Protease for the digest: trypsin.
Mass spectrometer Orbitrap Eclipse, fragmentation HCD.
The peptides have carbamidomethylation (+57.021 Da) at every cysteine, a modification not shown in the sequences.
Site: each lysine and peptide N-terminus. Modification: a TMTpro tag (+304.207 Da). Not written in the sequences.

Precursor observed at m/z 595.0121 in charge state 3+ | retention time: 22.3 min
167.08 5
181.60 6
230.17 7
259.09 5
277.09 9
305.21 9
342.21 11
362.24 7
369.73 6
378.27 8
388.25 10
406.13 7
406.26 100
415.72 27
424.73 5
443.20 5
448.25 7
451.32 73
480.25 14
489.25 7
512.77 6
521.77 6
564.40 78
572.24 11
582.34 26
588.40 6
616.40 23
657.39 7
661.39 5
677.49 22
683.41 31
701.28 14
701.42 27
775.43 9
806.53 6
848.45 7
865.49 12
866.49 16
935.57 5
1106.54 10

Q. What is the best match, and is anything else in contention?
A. {"TPPTM[Oxidation]EEILK": 0.99}

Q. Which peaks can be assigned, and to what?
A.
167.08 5 unknown
181.60 6 unknown
230.17 7 unknown
259.09 5 internal EE
277.09 9 internal M[Oxidation]E
305.21 9 cleaved tag
342.21 11 unknown
362.24 7 unknown
369.73 6 unknown
378.27 8 a1
388.25 10 unknown
406.13 7 internal M[Oxidation]EE
406.26 100 b1
415.72 27 unknown
424.73 5 unknown
443.20 5 internal PPTM[Oxidation]
448.25 7 unknown
451.32 73 y1
480.25 14 unknown
489.25 7 unknown
512.77 6 unknown
521.77 6 unknown
564.40 78 y2
572.24 11 internal PPTM[Oxidation]E
582.34 26 unknown
588.40 6 unknown
616.40 23 unknown
657.39 7 unknown
661.39 5 unknown
677.49 22 y3
683.41 31 b4-H2O
701.28 14 internal PPTM[Oxidation]EE
701.42 27 b4
775.43 9 unknown
806.53 6 y4
848.45 7 b5
865.49 12 unknown
866.49 16 unknown
935.57 5 y5
1106.54 10 b7

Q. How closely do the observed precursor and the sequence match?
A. Error +2.8 ppm vs. calculated m/z 595.0104.